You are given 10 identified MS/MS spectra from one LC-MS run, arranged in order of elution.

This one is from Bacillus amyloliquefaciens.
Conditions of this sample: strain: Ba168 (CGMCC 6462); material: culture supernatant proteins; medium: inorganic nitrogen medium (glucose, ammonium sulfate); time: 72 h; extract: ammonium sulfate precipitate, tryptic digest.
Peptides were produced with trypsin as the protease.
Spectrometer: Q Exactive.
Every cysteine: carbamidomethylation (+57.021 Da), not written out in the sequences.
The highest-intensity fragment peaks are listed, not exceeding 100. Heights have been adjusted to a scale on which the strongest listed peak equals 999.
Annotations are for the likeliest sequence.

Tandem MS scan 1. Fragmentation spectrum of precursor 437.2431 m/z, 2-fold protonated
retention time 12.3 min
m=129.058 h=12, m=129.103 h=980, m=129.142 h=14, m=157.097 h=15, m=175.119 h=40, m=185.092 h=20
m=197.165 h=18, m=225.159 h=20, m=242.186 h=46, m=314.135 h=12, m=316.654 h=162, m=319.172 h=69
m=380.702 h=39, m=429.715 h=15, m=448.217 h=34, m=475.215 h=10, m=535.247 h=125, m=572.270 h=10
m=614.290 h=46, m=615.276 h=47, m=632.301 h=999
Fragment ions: 175.12 -> y_1; 632.30 -> y_6; 316.65 -> y_6^2; 242.19 -> b_2; 614.29 -> y_6-H2O; 615.28 -> y_6-NH3; 225.16 -> b_2-NH3; 129.10 -> int. GV-CO; 157.10 -> int. GV
Ranked matches:
1. KLGEDGVR	highly likely, 90%

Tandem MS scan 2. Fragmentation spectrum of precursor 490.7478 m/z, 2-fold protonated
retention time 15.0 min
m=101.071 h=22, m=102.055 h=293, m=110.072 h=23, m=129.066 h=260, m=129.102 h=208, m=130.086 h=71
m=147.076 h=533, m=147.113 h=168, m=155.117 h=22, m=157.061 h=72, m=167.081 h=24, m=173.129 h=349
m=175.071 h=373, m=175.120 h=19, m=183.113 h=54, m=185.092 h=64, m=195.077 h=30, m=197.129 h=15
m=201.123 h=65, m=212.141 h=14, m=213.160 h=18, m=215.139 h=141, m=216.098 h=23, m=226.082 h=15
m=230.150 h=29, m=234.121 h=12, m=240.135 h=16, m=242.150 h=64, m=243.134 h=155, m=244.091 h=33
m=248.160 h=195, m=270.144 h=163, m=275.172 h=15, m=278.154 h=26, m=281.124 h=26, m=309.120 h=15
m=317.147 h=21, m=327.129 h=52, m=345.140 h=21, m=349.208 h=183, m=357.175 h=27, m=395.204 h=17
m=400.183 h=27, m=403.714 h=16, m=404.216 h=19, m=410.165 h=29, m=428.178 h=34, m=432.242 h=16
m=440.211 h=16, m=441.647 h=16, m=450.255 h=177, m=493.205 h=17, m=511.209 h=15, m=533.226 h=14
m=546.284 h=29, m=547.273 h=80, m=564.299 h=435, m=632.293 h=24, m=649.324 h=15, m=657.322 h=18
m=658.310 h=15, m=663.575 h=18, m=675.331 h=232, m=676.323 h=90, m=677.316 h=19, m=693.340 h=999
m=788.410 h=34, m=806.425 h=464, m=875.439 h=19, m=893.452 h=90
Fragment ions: 147.11 -> y_1; 248.16 -> y_2; 349.21 -> y_3; 450.26 -> y_4; 564.30 -> y_5; 693.34 -> y_6; 806.43 -> y_7; 403.71 -> y_7^2; 893.45 -> y_8; 175.07 -> b_2; 632.29 -> b_6; 129.10 -> y_1-H2O; 130.09 -> y_1-NH3; 230.15 -> y_2-H2O; 432.24 -> y_4-H2O; 546.28 -> y_5-H2O; 547.27 -> y_5-NH3; 675.33 -> y_6-H2O; 788.41 -> y_7-H2O; 395.20 -> y_7-NH3^2; 875.44 -> y_8-H2O; 157.06 -> b_2-H2O; 270.14 -> b_3-H2O; 147.08 -> a_2; 173.13 -> int. SL-CO; 183.11 -> int. SL-H2O; 201.12 -> int. SL; 215.14 -> int. LE-CO; 216.10 -> int. NT; 226.08 -> int. EN-H2O; 243.13 -> int. LE; 244.09 -> int. EN; 317.15 -> int. NTT; 327.13 -> int. ENT-H2O; 345.14 -> int. ENT; 357.18 -> int. LEN; 102.06 -> Imm-E
Ranked matches:
1. SSLENTTTK	almost certain, 99%

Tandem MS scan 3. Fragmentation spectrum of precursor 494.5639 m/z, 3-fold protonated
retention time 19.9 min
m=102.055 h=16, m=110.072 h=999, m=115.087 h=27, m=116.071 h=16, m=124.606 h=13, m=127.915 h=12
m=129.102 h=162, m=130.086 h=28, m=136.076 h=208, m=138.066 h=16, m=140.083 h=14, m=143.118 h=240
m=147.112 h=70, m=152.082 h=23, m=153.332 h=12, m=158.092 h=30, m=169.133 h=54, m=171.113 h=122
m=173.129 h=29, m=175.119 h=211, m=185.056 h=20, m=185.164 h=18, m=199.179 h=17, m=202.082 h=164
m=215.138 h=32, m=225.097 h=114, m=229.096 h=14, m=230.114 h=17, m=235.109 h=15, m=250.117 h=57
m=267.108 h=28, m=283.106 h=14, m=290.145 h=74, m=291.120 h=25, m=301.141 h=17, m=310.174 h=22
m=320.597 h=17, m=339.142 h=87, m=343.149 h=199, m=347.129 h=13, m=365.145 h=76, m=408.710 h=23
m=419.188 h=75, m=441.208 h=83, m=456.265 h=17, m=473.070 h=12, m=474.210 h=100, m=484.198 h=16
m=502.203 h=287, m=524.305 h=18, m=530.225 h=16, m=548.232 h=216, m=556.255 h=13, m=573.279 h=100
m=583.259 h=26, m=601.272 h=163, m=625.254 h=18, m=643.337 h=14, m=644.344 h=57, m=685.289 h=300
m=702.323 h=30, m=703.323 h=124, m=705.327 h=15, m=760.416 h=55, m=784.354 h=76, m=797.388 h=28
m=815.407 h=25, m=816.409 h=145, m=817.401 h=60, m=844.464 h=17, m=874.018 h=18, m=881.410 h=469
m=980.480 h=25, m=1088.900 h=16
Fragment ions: 175.12 -> y_1; 290.15 -> y_2; 419.19 -> y_3; 548.23 -> y_4; 685.29 -> y_5; 343.15 -> y_5^2; 784.35 -> y_6; 881.41 -> y_7; 441.21 -> y_7^2; 980.48 -> y_8; 225.10 -> b_2; 339.14 -> b_3; 502.20 -> b_4; 601.27 -> b_5; 301.14 -> b_5^2; 797.39 -> b_7; 158.09 -> y_1-NH3; 530.23 -> y_4-H2O; 484.20 -> b_4-H2O; 583.26 -> b_5-H2O; 474.21 -> a_4; 573.28 -> a_5; 202.08 -> int. SN; 267.11 -> int. HE; 365.15 -> int. SNY; 102.06 -> Imm-E; 110.07 -> Imm-H; 136.08 -> Imm-Y
Ranked matches:
1. HSNYVPVHEEDR	almost certain, 99%

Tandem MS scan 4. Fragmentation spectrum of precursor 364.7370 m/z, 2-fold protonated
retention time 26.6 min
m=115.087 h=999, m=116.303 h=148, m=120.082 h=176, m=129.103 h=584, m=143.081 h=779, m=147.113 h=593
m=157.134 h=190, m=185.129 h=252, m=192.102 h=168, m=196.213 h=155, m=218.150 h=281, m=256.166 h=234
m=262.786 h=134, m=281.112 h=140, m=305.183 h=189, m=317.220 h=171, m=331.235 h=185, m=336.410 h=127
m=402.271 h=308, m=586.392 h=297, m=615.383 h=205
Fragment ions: 147.11 -> y_1; 218.15 -> y_2; 331.24 -> y_3; 402.27 -> y_4; 586.39 -> y_6; 143.08 -> b_2; 129.10 -> y_1-H2O; 115.09 -> a_2; 157.13 -> int. AI-CO; 185.13 -> int. AI; 256.17 -> int. AAI
Ranked matches:
1. AAAIALAK	almost certain, 99%

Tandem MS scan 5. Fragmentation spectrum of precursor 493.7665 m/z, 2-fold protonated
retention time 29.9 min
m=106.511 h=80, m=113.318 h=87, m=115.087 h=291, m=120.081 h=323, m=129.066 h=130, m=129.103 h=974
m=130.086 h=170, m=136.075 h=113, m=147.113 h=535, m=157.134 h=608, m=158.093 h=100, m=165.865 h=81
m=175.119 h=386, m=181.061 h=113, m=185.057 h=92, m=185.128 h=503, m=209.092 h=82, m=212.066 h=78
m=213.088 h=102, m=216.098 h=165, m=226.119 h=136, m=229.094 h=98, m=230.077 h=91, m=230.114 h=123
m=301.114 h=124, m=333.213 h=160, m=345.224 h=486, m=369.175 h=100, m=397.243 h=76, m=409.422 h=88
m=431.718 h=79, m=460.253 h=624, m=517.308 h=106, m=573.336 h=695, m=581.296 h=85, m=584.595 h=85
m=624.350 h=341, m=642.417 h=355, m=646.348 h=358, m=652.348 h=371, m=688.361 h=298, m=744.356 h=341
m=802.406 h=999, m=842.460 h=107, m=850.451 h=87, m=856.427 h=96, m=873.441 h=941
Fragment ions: 175.12 -> y_1; 345.22 -> y_3; 460.25 -> y_4; 573.34 -> y_5; 688.36 -> y_6; 802.41 -> y_7; 873.44 -> y_8; 185.13 -> b_2; 158.09 -> y_1-NH3; 157.13 -> a_2; 230.08 -> int. ND; 301.11 -> int. AND
Ranked matches:
1. IANDIDAVR	almost certain, 99%

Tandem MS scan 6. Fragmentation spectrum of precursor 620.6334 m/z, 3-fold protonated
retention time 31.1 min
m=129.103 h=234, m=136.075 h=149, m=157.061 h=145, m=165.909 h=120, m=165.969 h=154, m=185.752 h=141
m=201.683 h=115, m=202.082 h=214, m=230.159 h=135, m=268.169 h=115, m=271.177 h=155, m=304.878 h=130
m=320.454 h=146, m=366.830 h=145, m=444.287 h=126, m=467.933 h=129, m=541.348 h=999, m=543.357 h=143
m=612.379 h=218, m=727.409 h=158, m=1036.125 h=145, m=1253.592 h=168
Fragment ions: 444.29 -> y_4; 541.35 -> y_5; 271.18 -> y_5^2; 612.38 -> y_6; 727.41 -> y_7; 1253.59 -> y_12; 202.08 -> b_2; 136.08 -> Imm-Y
Ranked matches:
1. SNNYKPDQADDAPAVVR	highly likely, 90%

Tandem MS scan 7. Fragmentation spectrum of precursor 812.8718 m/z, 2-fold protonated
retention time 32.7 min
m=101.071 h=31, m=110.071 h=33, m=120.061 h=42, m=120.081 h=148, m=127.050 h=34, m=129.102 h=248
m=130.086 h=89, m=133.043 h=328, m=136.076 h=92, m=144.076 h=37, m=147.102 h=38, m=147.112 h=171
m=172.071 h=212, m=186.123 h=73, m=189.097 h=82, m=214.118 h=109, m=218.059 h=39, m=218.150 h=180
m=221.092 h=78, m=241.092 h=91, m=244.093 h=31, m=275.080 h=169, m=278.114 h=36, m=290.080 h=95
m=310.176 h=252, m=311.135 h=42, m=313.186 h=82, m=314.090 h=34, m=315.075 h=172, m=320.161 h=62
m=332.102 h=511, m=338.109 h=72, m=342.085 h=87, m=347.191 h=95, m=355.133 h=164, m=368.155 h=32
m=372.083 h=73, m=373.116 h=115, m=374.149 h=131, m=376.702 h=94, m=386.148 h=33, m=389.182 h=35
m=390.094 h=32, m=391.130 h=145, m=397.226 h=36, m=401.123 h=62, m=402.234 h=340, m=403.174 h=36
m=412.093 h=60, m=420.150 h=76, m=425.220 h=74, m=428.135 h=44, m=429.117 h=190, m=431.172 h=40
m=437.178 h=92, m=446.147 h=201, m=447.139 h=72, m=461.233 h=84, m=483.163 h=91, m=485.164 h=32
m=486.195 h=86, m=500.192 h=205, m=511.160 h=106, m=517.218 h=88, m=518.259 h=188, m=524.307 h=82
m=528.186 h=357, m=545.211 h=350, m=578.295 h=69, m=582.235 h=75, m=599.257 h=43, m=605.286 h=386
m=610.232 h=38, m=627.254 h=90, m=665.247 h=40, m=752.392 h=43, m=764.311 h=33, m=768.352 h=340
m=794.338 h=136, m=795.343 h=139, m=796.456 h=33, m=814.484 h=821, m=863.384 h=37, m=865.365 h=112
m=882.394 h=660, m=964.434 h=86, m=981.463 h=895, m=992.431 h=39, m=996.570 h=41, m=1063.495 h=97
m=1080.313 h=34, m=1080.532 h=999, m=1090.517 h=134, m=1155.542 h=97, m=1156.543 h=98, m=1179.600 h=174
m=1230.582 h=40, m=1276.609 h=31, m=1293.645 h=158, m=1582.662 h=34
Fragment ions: 147.11 -> y_1; 218.15 -> y_2; 347.19 -> y_3; 461.23 -> y_4; 518.26 -> y_5; 605.29 -> y_6; 768.35 -> y_7; 882.39 -> y_8; 981.46 -> y_9; 1080.53 -> y_10; 1179.60 -> y_11; 1293.65 -> y_12; 172.07 -> b_2; 332.10 -> b_3; 446.15 -> b_4; 545.21 -> b_5; 129.10 -> y_1-H2O; 130.09 -> y_1-NH3; 865.37 -> y_8-NH3; 964.43 -> y_9-NH3; 1063.50 -> y_10-NH3; 1276.61 -> y_12-NH3; 314.09 -> b_3-H2O; 315.08 -> b_3-NH3; 428.14 -> b_4-H2O; 429.12 -> b_4-NH3; 528.19 -> b_5-NH3; 627.25 -> b_6-NH3; 144.08 -> a_2; 517.22 -> a_5; 186.12 -> int. NV-CO; 214.12 -> int. NV; 218.06 -> int. GC; 244.09 -> int. NE; 275.08 -> int. CN; 278.11 -> int. NY; 313.19 -> int. NVV; 374.15 -> int. CNV; 431.17 -> int. GCNV; 133.04 -> Imm-C(cam); 136.08 -> Imm-Y
Ranked matches:
1. NGCNVVVNYSGNEAK	almost certain, 99%

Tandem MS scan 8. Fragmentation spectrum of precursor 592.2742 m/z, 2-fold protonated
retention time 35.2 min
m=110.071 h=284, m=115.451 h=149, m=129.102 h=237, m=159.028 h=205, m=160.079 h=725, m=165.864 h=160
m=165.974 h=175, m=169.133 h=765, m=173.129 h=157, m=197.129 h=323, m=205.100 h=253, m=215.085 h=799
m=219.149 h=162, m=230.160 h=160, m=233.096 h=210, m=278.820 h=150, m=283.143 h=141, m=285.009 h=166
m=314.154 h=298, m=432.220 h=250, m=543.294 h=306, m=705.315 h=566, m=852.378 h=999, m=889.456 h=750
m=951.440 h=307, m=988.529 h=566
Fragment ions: 432.22 -> y_4; 705.32 -> y_7; 852.38 -> y_8; 951.44 -> y_9; 233.10 -> b_2; 129.10 -> y_1-H2O; 215.09 -> b_2-H2O; 314.15 -> b_3-H2O; 205.10 -> a_2
Ranked matches:
1. MTVFGSEGNNK	highly likely, 90%

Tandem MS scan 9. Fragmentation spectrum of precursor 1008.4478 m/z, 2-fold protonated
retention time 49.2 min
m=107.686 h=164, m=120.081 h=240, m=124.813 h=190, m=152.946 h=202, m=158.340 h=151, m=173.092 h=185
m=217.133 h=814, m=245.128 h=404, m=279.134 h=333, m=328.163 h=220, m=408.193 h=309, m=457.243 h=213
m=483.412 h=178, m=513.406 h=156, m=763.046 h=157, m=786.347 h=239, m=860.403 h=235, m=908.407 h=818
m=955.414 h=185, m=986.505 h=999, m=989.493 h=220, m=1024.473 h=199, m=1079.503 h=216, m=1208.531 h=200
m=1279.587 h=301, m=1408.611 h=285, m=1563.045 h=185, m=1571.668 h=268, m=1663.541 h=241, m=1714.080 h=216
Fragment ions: 457.24 -> y_3; 1079.50 -> y_8; 1208.53 -> y_9; 1279.59 -> y_10; 1408.61 -> y_11; 1571.67 -> y_12; 786.35 -> y_12^2; 908.41 -> y_14^2; 173.09 -> a_2; 408.19 -> int. PFY; 120.08 -> Imm-F
Ranked matches:
1. AEPFYEAEGYHQHFYK	highly likely, 90%

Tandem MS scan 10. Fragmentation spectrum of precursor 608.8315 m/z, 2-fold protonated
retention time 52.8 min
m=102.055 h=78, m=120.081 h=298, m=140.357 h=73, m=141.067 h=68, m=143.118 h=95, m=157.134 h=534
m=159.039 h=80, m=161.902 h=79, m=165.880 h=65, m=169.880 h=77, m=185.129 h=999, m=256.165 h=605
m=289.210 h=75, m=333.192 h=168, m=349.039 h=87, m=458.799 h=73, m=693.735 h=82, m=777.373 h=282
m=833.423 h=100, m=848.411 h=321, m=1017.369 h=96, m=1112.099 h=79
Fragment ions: 333.19 -> y_2; 777.37 -> y_6; 848.41 -> y_7; 185.13 -> b_2; 256.17 -> b_3; 157.13 -> a_2; 102.06 -> Imm-E
Ranked matches:
1. LAALASEEVWK	almost certain, 99%